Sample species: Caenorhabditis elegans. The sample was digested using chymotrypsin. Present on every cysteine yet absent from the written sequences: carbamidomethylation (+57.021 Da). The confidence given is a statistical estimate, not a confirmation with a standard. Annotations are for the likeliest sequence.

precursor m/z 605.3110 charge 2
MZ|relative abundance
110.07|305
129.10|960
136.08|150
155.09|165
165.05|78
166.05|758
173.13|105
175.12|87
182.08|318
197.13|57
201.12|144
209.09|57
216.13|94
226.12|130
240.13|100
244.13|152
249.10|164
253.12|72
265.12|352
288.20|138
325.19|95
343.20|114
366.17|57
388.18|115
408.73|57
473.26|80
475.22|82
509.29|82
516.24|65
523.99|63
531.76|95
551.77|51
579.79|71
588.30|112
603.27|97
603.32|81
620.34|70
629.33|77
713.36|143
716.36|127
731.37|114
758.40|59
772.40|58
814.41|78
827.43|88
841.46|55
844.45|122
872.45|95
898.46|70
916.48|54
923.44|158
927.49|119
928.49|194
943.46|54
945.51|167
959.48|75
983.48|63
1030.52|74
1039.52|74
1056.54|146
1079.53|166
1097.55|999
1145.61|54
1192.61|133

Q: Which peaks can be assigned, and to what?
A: y1 = 166.05, y2 = 265.12, y3 = 366.17, b2 = 216.13, b4 = 388.18, b5 = 475.22, b6 = 603.32, b7 = 731.37, b8 = 844.45, b9 = 945.51, b9 2+ = 473.26, y2-CH4SO = 201.12, b7-H2O = 713.36, b8-NH3 = 827.43, b9-H2O = 927.49, b9-NH3 = 928.49, internal-QIT-H2O = 325.19, internal-QIT = 343.20

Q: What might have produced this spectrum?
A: KSGDSKQITVM[+15.9949]
Confidence: high
Other candidates: none

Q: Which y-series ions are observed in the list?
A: y1, y2 and y3.

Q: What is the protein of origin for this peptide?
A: Major sperm protein (vpr-1, O44782), residues 62 to 72.

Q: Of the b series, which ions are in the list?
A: b2, b4, b5, b6, b7, b8 and b9.